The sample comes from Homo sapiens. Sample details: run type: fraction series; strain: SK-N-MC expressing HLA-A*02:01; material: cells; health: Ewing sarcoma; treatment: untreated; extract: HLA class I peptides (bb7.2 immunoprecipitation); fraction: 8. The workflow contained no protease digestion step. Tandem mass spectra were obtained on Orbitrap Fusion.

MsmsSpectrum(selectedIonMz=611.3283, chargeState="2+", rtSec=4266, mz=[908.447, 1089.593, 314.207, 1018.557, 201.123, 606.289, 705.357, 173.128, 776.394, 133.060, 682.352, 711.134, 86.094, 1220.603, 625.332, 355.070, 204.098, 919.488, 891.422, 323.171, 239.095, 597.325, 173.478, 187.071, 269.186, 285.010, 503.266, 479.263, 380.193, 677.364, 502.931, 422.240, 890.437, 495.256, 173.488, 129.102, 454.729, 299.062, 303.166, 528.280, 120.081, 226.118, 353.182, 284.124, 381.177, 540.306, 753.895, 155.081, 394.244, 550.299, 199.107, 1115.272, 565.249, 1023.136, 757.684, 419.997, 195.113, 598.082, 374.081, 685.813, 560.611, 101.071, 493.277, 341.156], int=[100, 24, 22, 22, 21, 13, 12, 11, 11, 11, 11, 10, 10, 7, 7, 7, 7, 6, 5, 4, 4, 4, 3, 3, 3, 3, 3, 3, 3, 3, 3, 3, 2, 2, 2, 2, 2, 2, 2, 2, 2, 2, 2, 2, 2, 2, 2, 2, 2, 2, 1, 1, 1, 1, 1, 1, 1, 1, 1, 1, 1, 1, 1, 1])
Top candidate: SLIPEGPPQVAN
Estimated probability: 0.99
Formula: C54H88N14O18 | Error: +1.6 ppm | Cleavages seen: 8 of 11 | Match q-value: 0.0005 | Source protein: Homocysteine-responsive endoplasmic reticulum-resident ubiquitin-like domain member 2 protein (HERPUD2, Q9BSE4) | Taxon: Homo sapiens | Stretches of unproven order: S1-L2, P4-E5, P8-Q9
Assignments: 86.094 is imm(L/I); 101.071 is imm(Q); 133.060 is y1; 155.081 is int. GP; 173.128 is a2; 187.071 is y2-17; 195.113 is int. PP; 201.123 is b2; 204.098 is y2; 226.118 is int. PQ; 284.124 is int. PEG; 303.166 is y3; 314.207 is b3; 323.171 is int. PPQ; 380.193 is int. GPPQ; 381.177 is int. PEGP; 422.240 is int. PPQV; 493.277 is int. PPQVA; 528.280 is y5; 540.306 is b5; 597.325 is b6; 606.289 is int. PEGPPQ; 625.332 is y6; 682.352 is y7; 890.437 is y9-18; 891.422 is y9-17; 908.447 is y9; 919.488 is b9; 1018.557 is b10; 1089.593 is b11